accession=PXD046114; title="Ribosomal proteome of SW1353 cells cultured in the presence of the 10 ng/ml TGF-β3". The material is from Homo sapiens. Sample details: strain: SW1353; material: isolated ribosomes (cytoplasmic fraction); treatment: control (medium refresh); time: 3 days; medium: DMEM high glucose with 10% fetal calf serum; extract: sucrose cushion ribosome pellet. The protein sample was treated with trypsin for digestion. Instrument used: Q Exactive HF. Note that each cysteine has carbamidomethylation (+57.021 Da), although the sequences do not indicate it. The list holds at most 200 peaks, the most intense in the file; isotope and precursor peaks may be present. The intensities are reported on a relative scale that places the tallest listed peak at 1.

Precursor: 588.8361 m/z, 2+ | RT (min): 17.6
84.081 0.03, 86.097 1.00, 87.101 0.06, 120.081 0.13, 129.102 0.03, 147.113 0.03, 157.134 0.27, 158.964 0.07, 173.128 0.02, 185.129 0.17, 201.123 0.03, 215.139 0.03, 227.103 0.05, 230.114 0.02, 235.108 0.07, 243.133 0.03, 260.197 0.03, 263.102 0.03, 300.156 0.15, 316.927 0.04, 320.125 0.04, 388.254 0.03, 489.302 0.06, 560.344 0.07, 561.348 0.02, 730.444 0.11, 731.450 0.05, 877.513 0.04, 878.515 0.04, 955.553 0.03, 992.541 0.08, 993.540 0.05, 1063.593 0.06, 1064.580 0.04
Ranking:
  IADFGLATQLK, probability 99%
Modified residues: none
Chemical formula: C54H89N13O16
Matched intensity: 87%
From protein: Serine/threonine-protein kinase PLK4 (PLK4, O00444)
Fragment annotation: Imm-K-NH3 (84.081), Imm-L/I (86.097), Imm-L/I 13C (87.101), Imm-F (120.081), y1-H2O (129.102), y1 (147.113), a2 (157.134), b2 (185.129), internal-TQ (230.114), internal-DF-CO (235.108), y2 (260.197), internal-DF (263.102), b3 (300.156), internal-DFG (320.125), y3 (388.254), y4 (489.302), y5 (560.344), y5 13C (561.348), y7 (730.444), y7 13C (731.450), y8 (877.513), y8 13C (878.515), y9 (992.541), y9 13C (993.540)